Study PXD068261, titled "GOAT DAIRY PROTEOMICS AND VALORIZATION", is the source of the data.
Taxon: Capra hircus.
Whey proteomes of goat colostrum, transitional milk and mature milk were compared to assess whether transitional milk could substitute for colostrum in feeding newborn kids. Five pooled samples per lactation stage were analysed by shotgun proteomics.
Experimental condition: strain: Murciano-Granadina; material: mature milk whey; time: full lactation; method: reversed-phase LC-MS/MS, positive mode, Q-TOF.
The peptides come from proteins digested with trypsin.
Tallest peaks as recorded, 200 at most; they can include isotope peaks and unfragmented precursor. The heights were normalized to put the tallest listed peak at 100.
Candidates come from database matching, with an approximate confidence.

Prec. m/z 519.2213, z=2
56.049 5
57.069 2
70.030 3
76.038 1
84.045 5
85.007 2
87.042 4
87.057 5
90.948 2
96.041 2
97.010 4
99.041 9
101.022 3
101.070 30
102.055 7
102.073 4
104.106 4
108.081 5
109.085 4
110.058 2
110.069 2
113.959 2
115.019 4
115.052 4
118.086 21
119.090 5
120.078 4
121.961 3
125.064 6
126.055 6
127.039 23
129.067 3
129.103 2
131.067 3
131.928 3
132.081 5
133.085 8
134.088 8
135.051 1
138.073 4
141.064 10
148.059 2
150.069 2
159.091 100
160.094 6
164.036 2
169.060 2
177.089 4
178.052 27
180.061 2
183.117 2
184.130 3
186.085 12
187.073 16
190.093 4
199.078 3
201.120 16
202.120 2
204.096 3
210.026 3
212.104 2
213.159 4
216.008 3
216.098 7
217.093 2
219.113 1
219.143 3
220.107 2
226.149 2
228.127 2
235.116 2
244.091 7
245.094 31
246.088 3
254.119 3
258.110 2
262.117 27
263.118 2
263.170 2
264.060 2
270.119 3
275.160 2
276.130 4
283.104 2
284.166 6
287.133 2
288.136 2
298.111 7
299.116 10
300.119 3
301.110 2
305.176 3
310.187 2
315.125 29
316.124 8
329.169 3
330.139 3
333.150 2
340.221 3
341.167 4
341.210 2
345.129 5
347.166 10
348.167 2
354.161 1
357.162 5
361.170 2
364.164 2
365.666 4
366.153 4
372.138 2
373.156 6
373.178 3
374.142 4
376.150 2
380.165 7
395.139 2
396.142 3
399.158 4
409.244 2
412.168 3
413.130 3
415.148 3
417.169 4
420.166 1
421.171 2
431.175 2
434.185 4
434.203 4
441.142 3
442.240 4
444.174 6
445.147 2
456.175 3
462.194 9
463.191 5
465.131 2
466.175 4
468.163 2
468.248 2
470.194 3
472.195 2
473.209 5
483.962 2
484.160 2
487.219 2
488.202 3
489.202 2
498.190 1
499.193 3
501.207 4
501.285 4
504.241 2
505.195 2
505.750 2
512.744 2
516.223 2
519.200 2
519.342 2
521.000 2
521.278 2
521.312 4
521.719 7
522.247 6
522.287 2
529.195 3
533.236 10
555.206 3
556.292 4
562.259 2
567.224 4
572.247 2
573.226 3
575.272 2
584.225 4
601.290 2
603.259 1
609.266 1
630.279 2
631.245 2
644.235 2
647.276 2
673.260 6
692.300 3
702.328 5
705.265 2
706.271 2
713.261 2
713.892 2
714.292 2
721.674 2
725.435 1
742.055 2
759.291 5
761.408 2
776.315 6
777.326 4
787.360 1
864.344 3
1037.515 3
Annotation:
159.091,imm. W
101.070,imm. Q
315.125,b3
262.117,y2
187.073,b2
533.236,b5
462.194,b4
102.055,imm. E
373.156,y3-H2O
160.094,imm. W isotope
776.315,b7
759.291,b7-NH3
84.045,imm. E-H2O
120.078,imm. F
102.073,imm. Q isotope
434.203,a4
501.207,int. ANEW
169.060,b2-H2O
263.118,y2 isotope
505.195,y4
287.133,a3
647.276,b6
76.038,y1
Shortlist:
- ADQFANEWG	95%
Modified residues: none | Formula: C46H60N12O16 | Intensity explained: 29% | Bond coverage: 7 of 8 | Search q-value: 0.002 | Termini: one end was not made by the enzyme | Order taken from the database: A1-D2